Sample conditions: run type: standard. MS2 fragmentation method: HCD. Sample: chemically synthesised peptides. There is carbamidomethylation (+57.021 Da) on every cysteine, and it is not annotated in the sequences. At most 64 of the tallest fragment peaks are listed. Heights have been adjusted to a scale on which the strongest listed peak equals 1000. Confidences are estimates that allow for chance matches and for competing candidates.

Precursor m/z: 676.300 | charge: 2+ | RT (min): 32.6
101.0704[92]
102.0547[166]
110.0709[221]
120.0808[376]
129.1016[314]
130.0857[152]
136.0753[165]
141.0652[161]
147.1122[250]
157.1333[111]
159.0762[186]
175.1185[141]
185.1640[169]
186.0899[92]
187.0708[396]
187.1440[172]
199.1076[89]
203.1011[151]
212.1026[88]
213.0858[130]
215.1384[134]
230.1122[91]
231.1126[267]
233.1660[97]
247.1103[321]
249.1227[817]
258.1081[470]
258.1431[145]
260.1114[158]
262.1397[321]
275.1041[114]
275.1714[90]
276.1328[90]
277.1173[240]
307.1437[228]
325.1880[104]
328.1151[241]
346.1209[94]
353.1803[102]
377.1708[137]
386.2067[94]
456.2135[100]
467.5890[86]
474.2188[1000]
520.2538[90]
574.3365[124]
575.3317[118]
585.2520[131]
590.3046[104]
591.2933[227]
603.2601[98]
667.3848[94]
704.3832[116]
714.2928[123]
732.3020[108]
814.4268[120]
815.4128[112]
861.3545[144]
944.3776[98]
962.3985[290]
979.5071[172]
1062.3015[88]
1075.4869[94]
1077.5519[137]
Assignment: EFLTEEEPDDK
ID confidence: 99%
Molecular formula: C58H86N12O25
Matched intensity: 44%
Residues the ladder does not order: E1-F2
Fragment matches: 102.05 a1, 120.08 immonium F, 129.10 y1-H2O, 130.09 y1-NH3, 147.11 y1, 249.12 a2, 262.14 y2, 277.12 b2, 328.12 internal-PDD, 377.17 y3, 456.21 y4-H2O, 474.22 y4, 585.25 y5-H2O, 603.26 y5, 714.29 y6-H2O, 732.30 y6, 861.35 y7, 944.38 y8-H2O, 962.40 y8, 1075.49 y9